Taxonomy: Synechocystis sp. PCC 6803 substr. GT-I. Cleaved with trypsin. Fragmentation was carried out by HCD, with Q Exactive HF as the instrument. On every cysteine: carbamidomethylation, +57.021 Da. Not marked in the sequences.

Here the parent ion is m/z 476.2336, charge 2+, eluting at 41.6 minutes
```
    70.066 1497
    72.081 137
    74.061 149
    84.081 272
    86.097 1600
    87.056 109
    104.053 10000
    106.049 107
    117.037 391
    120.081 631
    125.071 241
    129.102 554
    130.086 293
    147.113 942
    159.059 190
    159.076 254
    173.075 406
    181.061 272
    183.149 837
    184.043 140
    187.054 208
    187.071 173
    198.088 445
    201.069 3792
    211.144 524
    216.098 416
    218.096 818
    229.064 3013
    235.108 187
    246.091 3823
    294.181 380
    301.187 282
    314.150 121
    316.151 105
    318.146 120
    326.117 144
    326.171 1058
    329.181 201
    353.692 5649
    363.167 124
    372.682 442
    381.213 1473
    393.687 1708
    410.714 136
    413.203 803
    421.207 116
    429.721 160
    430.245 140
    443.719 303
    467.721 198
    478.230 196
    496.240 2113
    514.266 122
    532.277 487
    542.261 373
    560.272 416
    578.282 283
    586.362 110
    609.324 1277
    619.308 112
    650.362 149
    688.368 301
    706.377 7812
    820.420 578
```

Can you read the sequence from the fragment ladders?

The neutral mass calculated from the precursor m/z 476.2336 and charge 2+ is 950.453 Da.

With water plus a proton (19.018) as the starting point, the y ladder from the C-terminus reads:
y1 147.113: +128.095 = K
y2 294.181: +147.068 = F
y3 381.213: +87.032 = S
y4 496.240: +115.027 = D
y5 609.324: +113.084 = L/I
y6 706.377: +97.053 = P
y7 820.420: +114.043 = N
Remaining mass between the last y ion and MH+: 131.04 = M

We match the spectrum to MNPLDSFK, calculated mass 950.453 Da. Note that the steps do not separate L from I.

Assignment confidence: 99%
Ion assignments: Imm-P 70.066, Imm-K-NH3 84.081, Imm-L/I 86.097, Imm-N 87.056, Imm-M 104.053, Imm-F 120.081, y1-H2O 129.102, y1-NH3 130.086, y1 147.113, int(PL-CO) 183.149, int(PL) 211.144, a2 218.096, b2-NH3 229.064, int(SF) 235.108, b2 246.091, y2 294.181, int(LDS) 316.151, b3-NH3 326.117, int(PLD) 326.171, y6^2+ 353.692, y3 381.213, y7^2+ 410.714, int(PLDS) 413.203, prec-NH3^2+ 467.721, y4-H2O 478.230, y4 496.240, int(PLDSF) 560.272, y5 609.324, y6-H2O 688.368, y6 706.377, y7 820.420